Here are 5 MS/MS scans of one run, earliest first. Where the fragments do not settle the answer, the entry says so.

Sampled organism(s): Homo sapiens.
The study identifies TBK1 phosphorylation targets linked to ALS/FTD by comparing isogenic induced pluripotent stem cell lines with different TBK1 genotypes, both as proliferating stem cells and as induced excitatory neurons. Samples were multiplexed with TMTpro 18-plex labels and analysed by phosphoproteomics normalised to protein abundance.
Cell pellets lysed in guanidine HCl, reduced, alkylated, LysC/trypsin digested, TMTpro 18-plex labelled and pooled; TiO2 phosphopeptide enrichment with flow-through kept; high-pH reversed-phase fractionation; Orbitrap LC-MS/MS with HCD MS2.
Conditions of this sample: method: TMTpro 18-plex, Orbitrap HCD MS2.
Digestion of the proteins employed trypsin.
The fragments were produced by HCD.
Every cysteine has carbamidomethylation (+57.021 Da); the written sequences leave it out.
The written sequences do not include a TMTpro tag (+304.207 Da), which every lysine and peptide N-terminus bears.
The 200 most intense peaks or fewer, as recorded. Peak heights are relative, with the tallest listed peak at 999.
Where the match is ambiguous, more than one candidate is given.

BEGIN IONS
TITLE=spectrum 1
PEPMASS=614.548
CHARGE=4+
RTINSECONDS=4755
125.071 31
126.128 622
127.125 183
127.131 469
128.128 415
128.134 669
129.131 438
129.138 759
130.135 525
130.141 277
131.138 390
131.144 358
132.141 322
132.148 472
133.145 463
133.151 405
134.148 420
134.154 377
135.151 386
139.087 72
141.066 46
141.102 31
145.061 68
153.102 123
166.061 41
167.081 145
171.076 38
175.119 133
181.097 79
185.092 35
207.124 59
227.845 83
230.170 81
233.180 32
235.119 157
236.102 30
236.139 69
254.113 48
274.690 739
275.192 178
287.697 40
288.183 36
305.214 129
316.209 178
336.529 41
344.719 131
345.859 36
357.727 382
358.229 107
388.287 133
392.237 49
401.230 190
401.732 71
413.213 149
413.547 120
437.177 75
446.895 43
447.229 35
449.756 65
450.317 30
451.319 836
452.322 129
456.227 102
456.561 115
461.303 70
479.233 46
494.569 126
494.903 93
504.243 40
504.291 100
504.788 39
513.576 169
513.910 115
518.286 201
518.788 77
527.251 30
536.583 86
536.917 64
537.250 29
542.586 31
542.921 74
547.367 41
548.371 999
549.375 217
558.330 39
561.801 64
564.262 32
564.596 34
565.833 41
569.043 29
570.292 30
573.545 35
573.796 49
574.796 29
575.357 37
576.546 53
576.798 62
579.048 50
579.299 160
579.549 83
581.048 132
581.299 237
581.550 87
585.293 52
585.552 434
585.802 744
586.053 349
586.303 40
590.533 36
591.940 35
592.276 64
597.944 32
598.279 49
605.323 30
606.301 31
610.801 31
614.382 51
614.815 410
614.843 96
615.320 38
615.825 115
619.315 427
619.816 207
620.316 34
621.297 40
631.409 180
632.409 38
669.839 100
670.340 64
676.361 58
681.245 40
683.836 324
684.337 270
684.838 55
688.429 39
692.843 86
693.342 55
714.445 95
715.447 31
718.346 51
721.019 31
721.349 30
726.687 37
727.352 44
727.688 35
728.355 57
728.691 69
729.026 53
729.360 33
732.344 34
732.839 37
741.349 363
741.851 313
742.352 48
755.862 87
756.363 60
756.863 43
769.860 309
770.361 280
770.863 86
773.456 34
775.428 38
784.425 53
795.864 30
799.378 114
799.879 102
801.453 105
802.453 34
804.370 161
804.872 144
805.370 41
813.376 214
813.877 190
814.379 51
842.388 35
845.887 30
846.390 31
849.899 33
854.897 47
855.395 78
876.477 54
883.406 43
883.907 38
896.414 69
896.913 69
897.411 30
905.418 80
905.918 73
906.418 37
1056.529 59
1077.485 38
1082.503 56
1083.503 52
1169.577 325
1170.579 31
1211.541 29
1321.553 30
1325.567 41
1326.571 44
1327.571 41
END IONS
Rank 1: NRPEPHSDEN(+0.98)GS(+79.97)TTPK, 0.65
Labelled peaks: 451.319: y1 | 548.371: y2 | 274.690: y2++ | 575.357: b2 | 288.183: b2++ | 801.453: b4 | 401.230: b4++ | 449.756: b5++ | 518.286: b6++ | 345.859: b6+++ | 561.801: b7++ | 619.315: b8++ | 413.213: b8+++ | 683.836: b9++ | 456.227: b9+++ | 741.349: b10++ | 494.569: b10+++ | 769.860: b11++ | 513.576: b11+++ | 631.409: y3-H2O | 316.209: y3-H2O++ | 479.233: y6-NH3++ | 558.330: b2-NH3 | 784.425: b4-NH3 | 610.801: b8-NH3++ | 732.344: b10-H2O++ | 732.839: b10-NH3++ | 804.370: b12-H3PO4++ | 854.897: b13-H3PO4++ | 905.418: b14-H3PO4++ | 547.367: a2 | 773.456: a4 | 207.124: internal-PH-CO | 235.119: internal-PH | 437.177: internal-PHSD | 681.245: internal-PHSDEN(+0.98) | 305.214: intact tag | 126.128: reporter | 127.125: reporter | 127.131: reporter | 128.128: reporter | 128.134: reporter | 129.131: reporter | 129.138: reporter | 130.135: reporter | 130.141: reporter | 131.138: reporter | 131.144: reporter | 132.141: reporter | 132.148: reporter | 133.145: reporter | 133.151: reporter | 134.148: reporter | 134.154: reporter | 135.151: reporter | 275.192: y2++ isotope | 401.732: b4++ isotope | 413.547: b8+++ isotope | 452.322: y1 isotope | 456.561: b9+++ isotope | 494.903: b10+++ isotope | 513.910: b11+++ isotope | 518.788: b6++ isotope | 549.375: y2 isotope | 619.816: b8++ isotope | 620.316: b8++ 2nd isotope | 632.409: y3-H2O isotope | 684.337: b9++ isotope | 684.838: b9++ 2nd isotope | 741.851: b10++ isotope | 742.352: b10++ 2nd isotope | 770.361: b11++ isotope | 770.863: b11++ 2nd isotope | 802.453: b4 isotope | 804.872: b12-H3PO4++ isotope | 805.370: b12-H3PO4++ 2nd isotope | 855.395: b13-H3PO4++ isotope | 905.918: b14-H3PO4++ isotope | 906.418: b14-H3PO4++ 2nd isotope

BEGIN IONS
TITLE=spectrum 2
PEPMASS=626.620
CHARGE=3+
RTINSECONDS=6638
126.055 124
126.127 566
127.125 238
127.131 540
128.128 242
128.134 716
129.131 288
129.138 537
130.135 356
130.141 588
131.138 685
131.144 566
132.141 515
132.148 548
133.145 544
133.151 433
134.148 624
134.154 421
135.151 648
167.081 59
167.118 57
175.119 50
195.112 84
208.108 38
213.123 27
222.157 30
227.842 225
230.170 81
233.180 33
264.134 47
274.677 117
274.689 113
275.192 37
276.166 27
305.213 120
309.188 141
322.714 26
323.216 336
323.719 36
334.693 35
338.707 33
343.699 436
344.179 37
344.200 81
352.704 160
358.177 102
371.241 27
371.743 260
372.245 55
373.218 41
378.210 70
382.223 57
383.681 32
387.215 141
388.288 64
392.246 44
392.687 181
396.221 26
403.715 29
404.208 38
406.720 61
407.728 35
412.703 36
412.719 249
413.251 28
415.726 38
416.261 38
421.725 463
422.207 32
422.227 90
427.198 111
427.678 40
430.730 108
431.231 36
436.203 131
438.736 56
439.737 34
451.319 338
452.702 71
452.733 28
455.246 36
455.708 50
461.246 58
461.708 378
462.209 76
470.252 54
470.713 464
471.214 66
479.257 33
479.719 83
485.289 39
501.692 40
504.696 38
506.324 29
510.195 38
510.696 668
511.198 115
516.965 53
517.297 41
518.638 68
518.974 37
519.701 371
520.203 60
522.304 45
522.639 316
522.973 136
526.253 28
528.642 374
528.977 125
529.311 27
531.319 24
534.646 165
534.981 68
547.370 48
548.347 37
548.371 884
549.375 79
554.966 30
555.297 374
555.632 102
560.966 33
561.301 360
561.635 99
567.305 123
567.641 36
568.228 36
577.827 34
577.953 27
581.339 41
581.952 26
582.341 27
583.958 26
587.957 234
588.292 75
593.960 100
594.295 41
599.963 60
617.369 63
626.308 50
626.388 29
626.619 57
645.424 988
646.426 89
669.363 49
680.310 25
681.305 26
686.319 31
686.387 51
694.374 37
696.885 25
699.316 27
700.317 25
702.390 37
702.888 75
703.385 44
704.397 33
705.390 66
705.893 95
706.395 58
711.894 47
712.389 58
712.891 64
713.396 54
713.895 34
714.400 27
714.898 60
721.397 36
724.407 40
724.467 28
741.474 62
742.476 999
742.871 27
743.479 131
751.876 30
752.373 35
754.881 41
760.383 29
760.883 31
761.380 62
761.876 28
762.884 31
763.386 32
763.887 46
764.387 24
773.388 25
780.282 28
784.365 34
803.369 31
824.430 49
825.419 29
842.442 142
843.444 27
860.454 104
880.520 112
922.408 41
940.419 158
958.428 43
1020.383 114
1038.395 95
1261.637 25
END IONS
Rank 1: SRS(+79.97)S(+79.97)SS(+79.97)PPPK, 0.60 / SRS(+79.97)SS(+79.97)S(+79.97)PPPK, 0.40
Positional isomers that this scan does not fully resolve.
Protein: Serine/arginine repetitive matrix protein 2 (SRRM2, Q9UQ35)
Labelled peaks (best match): 451.319: y1 | 548.371: y2 | 274.689: y2++ | 645.424: y3 | 323.216: y3++ | 742.476: y4 | 371.743: y4++ | 455.246: y5++ | 392.246: b1 | 548.347: b2 | 274.677: b2++ | 358.177: b3++ | 724.467: y4-H2O | 531.319: b2-NH3 | 617.369: b3-H3PO4 | 309.188: b3-H3PO4++ | 784.365: b4-H3PO4 | 392.687: b4-H3PO4++ | 436.203: b5-H3PO4++ | 1038.395: b6-H3PO4 | 519.701: b6-H3PO4++ | 568.228: b7-H3PO4++ | 593.960: precursor-H3PO4+++ | 626.619: precursor+++ | 305.213: intact tag | 126.127: reporter | 127.125: reporter | 127.131: reporter | 128.128: reporter | 128.134: reporter | 129.131: reporter | 129.138: reporter | 130.135: reporter | 130.141: reporter | 131.138: reporter | 131.144: reporter | 132.141: reporter | 132.148: reporter | 133.145: reporter | 133.151: reporter | 134.148: reporter | 134.154: reporter | 135.151: reporter | 275.192: y2++ isotope | 323.719: y3++ isotope | 372.245: y4++ isotope | 520.203: b6-H3PO4++ isotope | 549.375: y2 isotope | 594.295: precursor-H3PO4+++ isotope | 646.426: y3 isotope | 743.479: y4 isotope

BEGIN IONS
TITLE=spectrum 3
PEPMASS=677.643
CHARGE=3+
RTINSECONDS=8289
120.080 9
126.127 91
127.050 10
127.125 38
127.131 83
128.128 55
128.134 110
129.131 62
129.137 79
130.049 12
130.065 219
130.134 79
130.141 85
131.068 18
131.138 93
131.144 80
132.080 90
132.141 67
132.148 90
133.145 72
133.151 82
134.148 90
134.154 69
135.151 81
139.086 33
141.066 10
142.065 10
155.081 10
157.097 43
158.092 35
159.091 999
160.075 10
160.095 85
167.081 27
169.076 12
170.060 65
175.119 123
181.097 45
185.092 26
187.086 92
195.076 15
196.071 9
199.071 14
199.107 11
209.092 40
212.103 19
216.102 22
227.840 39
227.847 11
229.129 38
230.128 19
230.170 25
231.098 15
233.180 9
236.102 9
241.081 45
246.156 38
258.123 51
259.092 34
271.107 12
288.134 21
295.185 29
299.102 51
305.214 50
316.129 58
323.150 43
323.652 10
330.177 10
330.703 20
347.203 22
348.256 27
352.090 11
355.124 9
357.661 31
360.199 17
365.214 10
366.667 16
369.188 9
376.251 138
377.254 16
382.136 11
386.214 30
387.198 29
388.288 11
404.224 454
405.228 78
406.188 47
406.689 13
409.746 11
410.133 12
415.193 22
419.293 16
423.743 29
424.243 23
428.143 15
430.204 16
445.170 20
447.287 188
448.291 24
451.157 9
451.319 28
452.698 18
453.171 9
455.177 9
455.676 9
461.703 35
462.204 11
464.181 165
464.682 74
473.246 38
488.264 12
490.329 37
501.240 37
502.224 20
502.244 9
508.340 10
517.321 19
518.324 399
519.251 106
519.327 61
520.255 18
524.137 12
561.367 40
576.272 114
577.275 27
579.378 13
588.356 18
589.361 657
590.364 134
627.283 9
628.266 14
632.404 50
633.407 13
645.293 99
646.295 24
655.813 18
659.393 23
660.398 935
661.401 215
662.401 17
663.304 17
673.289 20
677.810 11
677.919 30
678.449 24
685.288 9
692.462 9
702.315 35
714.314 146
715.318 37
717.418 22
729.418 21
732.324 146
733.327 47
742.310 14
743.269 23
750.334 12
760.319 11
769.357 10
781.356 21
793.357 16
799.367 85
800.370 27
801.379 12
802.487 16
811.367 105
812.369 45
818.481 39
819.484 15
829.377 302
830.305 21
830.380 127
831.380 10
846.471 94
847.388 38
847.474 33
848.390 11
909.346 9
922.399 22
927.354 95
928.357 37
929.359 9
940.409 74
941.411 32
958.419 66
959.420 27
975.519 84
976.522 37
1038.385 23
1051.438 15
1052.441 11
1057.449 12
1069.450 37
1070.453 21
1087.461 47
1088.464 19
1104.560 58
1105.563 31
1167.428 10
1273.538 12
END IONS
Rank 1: AAAAAWEEPS(+79.97)SGN(+0.98)GTAR, 0.90
Monoisotopic mass: 2029.9067 Da
Protein: Protein RCC2 (RCC2, Q9P258)
Order not fixed by the main ion series: none
Labelled peaks: 175.119: y1 | 246.156: y2 | 347.203: y3 | 404.224: y4 | 519.251: y5 | 576.272: y6 | 663.304: y7 | 830.305: y8 | 927.354: y9 | 464.181: y9++ | 376.251: b1 | 447.287: b2 | 518.324: b3 | 589.361: b4 | 660.398: b5 | 846.471: b6 | 975.519: b7 | 1104.560: b8 | 158.092: y1-NH3 | 229.129: y2-NH3 | 330.177: y3-NH3 | 386.214: y4-H2O | 387.198: y4-NH3 | 501.240: y5-H2O | 502.224: y5-NH3 | 645.293: y7-H2O | 323.150: y7-H2O++ | 732.324: y8-H3PO4 | 366.667: y8-H3PO4++ | 829.377: y9-H3PO4 | 909.346: y9-H2O | 415.193: y9-H3PO4++ | 455.177: y9-H2O++ | 958.419: y10-H3PO4 | 1038.385: y10-H2O | 1087.461: y11-H3PO4 | 1167.428: y11-H2O | 1273.538: y12-H3PO4 | 348.256: a1 | 419.293: a2 | 490.329: a3 | 561.367: a4 | 632.404: a5 | 818.481: a6 | 230.128: internal-AW-CO | 231.098: internal-EE-CO | 241.081: internal-EE-H2O | 258.123: internal-AW | 259.092: internal-EE | 288.134: internal-WE-CO | 316.129: internal-WE | 352.090: internal-PS(+79.97)S | 445.170: internal-WEE | 524.137: internal-PS(+79.97)SGN(+0.98) | 159.091: imm W | 305.214: intact tag | 126.127: reporter | 127.125: reporter | 127.131: reporter | 128.128: reporter | 128.134: reporter | 129.131: reporter | 129.137: reporter | 130.134: reporter | 130.141: reporter | 131.138: reporter | 131.144: reporter | 132.141: reporter | 132.148: reporter | 133.145: reporter | 133.151: reporter | 134.148: reporter | 134.154: reporter | 135.151: reporter | 160.095: imm W isotope | 323.652: y7-H2O++ isotope | 377.254: b1 isotope | 405.228: y4 isotope | 448.291: b2 isotope | 455.676: y9-H2O++ isotope | 464.682: y9++ isotope | 502.244: y5-H2O isotope | 519.327: b3 isotope | 520.255: y5 isotope | 577.275: y6 isotope | 590.364: b4 isotope | 633.407: a5 isotope | 646.295: y7-H2O isotope | 661.401: b5 isotope | 662.401: b5 2nd isotope | 733.327: y8-H3PO4 isotope | 819.484: a6 isotope | 830.380: y9-H3PO4 isotope | 831.380: y9-H3PO4 2nd isotope | 847.474: b6 isotope | 928.357: y9 isotope | 929.359: y9 2nd isotope | 959.420: y10-H3PO4 isotope | 976.522: b7 isotope | 1088.464: y11-H3PO4 isotope | 1105.563: b8 isotope

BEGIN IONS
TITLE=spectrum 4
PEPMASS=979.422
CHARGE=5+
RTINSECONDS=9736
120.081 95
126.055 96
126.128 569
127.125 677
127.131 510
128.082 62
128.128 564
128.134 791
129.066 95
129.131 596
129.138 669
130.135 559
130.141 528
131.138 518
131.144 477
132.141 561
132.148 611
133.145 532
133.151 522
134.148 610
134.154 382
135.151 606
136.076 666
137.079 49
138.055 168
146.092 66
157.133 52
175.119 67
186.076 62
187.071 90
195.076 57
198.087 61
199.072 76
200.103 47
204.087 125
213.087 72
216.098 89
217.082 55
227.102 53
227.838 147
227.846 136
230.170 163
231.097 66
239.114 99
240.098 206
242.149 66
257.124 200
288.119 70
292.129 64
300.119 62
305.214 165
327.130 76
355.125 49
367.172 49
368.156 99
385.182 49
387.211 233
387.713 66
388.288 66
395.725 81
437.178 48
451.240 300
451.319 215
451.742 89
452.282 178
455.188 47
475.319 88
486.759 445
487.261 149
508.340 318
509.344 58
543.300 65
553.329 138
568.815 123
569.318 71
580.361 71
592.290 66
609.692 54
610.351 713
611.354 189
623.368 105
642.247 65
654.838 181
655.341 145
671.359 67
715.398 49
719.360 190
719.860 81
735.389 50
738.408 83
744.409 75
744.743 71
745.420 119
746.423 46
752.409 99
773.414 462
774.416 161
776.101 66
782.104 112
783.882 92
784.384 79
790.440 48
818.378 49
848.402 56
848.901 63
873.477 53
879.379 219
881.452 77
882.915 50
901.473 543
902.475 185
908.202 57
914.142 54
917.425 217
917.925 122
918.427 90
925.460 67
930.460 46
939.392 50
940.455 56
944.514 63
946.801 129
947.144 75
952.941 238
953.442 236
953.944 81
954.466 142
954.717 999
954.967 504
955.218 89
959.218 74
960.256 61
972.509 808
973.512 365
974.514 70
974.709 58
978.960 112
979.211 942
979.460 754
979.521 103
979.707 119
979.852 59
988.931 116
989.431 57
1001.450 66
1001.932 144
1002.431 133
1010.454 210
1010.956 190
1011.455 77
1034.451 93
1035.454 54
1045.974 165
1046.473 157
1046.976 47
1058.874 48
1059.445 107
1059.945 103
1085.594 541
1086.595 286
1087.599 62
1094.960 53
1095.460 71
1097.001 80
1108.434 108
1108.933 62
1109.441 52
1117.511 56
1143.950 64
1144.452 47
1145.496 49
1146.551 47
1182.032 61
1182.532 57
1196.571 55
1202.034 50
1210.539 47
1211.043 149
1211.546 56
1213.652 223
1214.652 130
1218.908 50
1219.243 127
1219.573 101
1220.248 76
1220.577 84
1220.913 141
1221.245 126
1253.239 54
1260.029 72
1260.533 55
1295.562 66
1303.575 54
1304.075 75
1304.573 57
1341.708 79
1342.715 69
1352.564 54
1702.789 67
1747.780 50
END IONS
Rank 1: FTGYQAIQQQSSSETEGEGGNTADAS(+79.97)S(+79.97)EEEGDRVEEDGK selected as M+2, 0.60 / FTGYQAIQQQSSSETEGEGGN(+0.98)TADAS(+79.97)S(+79.97)EEEGDRVEEDGK selected as M+1, 0.30 / FTGYQAIQQQ(+0.98)SSSETEGEGGNTADAS(+79.97)S(+79.97)EEEGDRVEEDGK selected as M+1, 0.10
The extra dalton could be deamidation or an isotope peak.
Protein: Hepatoma-derived growth factor-related protein 3 (HDGFL3, Q9Y3E1)
Labelled peaks (best match): 451.319: y1 | 508.340: y2 | 623.368: y3 | 752.409: y4 | 881.452: y5 | 568.815: y7++ | 654.838: y9++ | 719.360: y10++ | 783.882: y11++ | 848.402: y12++ | 1108.434: y16++ | 1143.950: y17++ | 452.282: b1 | 553.329: b2 | 610.351: b3 | 773.414: b4 | 901.473: b5 | 972.509: b6 | 1085.594: b7 | 1213.652: b8 | 1341.708: b9 | 735.389: y4-NH3 | 882.915: y13-H3PO4++ | 1001.932: y15-H3PO4++ | 1059.445: y16-H3PO4++ | 1094.960: y17-H3PO4++ | 1145.496: y18-H3PO4++ | 1352.564: y23-H3PO4++ | 745.420: a4 | 873.477: a5 | 944.514: a6 | 187.071: internal-EG | 198.087: internal-QS-H2O | 199.072: internal-SE-H2O | 200.103: internal-QA | 213.087: internal-ET-H2O | 216.098: internal-QS | 217.082: internal-SE | 231.097: internal-ET | 242.149: internal-IQ | 257.124: internal-QQ | 288.119: internal-TEG | 292.129: internal-YQ | 385.182: internal-QQQ | 120.081: imm F | 136.076: imm Y | 305.214: intact tag | 126.128: reporter | 127.125: reporter | 127.131: reporter | 128.128: reporter | 128.134: reporter | 129.131: reporter | 129.138: reporter | 130.135: reporter | 130.141: reporter | 131.138: reporter | 131.144: reporter | 132.141: reporter | 132.148: reporter | 133.145: reporter | 133.151: reporter | 134.148: reporter | 134.154: reporter | 135.151: reporter | 137.079: imm Y isotope | 509.344: y2 isotope | 569.318: y7++ isotope | 611.354: b3 isotope | 655.341: y9++ isotope | 719.860: y10++ isotope | 746.423: a4 isotope | 774.416: b4 isotope | 784.384: y11++ isotope | 848.901: y12++ isotope | 902.475: b5 isotope | 973.512: b6 isotope | 974.514: b6 2nd isotope | 1002.431: y15-H3PO4++ isotope | 1059.945: y16-H3PO4++ isotope | 1086.595: b7 isotope | 1087.599: b7 2nd isotope | 1095.460: y17-H3PO4++ isotope | 1108.933: y16++ isotope | 1109.441: y16++ 2nd isotope | 1144.452: y17++ isotope | 1214.652: b8 isotope | 1342.715: b9 isotope

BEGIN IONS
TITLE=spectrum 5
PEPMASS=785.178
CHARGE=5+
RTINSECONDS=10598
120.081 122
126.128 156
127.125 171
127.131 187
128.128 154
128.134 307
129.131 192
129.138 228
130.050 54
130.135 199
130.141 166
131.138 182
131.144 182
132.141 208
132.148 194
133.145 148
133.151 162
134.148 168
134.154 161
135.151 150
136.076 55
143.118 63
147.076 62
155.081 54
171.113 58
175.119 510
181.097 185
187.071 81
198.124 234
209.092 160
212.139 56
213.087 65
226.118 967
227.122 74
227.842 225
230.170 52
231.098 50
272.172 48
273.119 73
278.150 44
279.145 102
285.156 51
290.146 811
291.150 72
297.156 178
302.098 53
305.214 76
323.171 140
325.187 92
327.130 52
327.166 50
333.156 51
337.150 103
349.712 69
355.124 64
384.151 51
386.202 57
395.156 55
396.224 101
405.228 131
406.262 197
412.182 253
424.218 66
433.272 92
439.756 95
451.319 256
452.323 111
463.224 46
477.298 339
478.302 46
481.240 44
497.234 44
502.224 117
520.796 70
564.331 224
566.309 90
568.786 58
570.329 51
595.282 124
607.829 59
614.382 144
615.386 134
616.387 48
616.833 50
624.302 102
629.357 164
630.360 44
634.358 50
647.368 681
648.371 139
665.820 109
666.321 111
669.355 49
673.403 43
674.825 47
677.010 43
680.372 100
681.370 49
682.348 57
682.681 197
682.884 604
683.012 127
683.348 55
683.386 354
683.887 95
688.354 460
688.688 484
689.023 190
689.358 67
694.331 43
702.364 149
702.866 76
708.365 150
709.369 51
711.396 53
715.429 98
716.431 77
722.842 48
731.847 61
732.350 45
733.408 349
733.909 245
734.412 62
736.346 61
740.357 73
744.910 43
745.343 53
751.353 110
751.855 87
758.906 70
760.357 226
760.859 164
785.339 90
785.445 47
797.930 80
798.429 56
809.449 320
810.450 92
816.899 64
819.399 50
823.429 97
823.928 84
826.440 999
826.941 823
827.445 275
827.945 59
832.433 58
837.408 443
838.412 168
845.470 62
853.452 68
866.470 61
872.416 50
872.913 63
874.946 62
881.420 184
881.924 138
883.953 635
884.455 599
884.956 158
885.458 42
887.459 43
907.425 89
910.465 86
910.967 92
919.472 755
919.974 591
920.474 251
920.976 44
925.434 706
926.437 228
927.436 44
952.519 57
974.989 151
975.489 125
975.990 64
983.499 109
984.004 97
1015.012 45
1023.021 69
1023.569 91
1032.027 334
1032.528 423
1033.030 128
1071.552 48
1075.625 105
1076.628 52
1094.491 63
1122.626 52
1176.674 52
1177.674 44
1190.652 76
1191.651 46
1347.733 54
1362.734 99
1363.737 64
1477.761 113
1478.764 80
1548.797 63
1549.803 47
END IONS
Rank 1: TAST(+79.97)PT(+79.97)PPQTGGGLEPQAN(+0.98)GETPQVAVIVRPDDR, 0.90
Monoisotopic mass: 3920.8519 Da
Protein: Eukaryotic translation initiation factor 4 gamma 1 (EIF4G1, Q04637)
Order not fixed by the main ion series: P5-E15, A26-R30, P31-D32
Labelled peaks: 175.119: y1 | 290.146: y2 | 502.224: y4 | 520.796: y9++ | 570.329: y10++ | 634.358: y11++ | 682.884: y12++ | 733.408: y13++ | 797.930: y14++ | 826.440: y15++ | 883.953: y16++ | 919.472: y17++ | 983.499: y18++ | 1032.027: y19++ | 688.354: y19+++ | 406.262: b1 | 477.298: b2 | 564.331: b3 | 745.343: b4 | 273.119: y2-NH3 | 853.452: y7-NH3 | 952.519: y8-NH3 | 1122.626: y10-NH3 | 1347.733: y12-NH3 | 874.946: y16-H2O++ | 910.465: y17-H2O++ | 974.989: y18-NH3++ | 1023.021: y19-H2O++ | 647.368: b4-H3PO4 | 925.434: b6-H3PO4 | 143.118: internal-GL-CO | 171.113: internal-GL | 187.071: internal-AN(+0.98) | 198.124: internal-PQ-CO | 213.087: internal-PD | 226.118: internal-PQ | 231.098: internal-ET | 285.156: internal-GGGL | 297.156: internal-PQA | 302.098: internal-N(+0.98)GE | 323.171: internal-PPQ | 325.187: internal-PQV | 327.166: internal-PQT | 396.224: internal-PQVA | 412.182: internal-PQAN(+0.98) | 424.218: internal-PPQT | 481.240: internal-PPQTG | 305.214: intact tag | 126.128: reporter | 127.125: reporter | 127.131: reporter | 128.128: reporter | 128.134: reporter | 129.131: reporter | 129.138: reporter | 130.135: reporter | 130.141: reporter | 131.138: reporter | 131.144: reporter | 132.141: reporter | 132.148: reporter | 133.145: reporter | 133.151: reporter | 134.148: reporter | 134.154: reporter | 135.151: reporter | 227.122: internal-PQ isotope | 291.150: y2 isotope | 478.302: b2 isotope | 648.371: b4-H3PO4 isotope | 683.386: y12++ isotope | 683.887: y12++ 2nd isotope | 688.688: y19+++ isotope | 689.023: y19+++ 2nd isotope | 689.358: y19+++ 3rd isotope | 733.909: y13++ isotope | 734.412: y13++ 2nd isotope | 798.429: y14++ isotope | 826.941: y15++ isotope | 827.445: y15++ 2nd isotope | 827.945: y15++ 3rd isotope | 884.455: y16++ isotope | 884.956: y16++ 2nd isotope | 885.458: y16++ 3rd isotope | 910.967: y17-H2O++ isotope | 919.974: y17++ isotope | 920.474: y17++ 2nd isotope | 920.976: y17++ 3rd isotope | 926.437: b6-H3PO4 isotope | 927.436: b6-H3PO4 2nd isotope | 975.489: y18-NH3++ isotope | 975.990: y18-NH3++ 2nd isotope | 984.004: y18++ isotope | 1032.528: y19++ isotope | 1033.030: y19++ 2nd isotope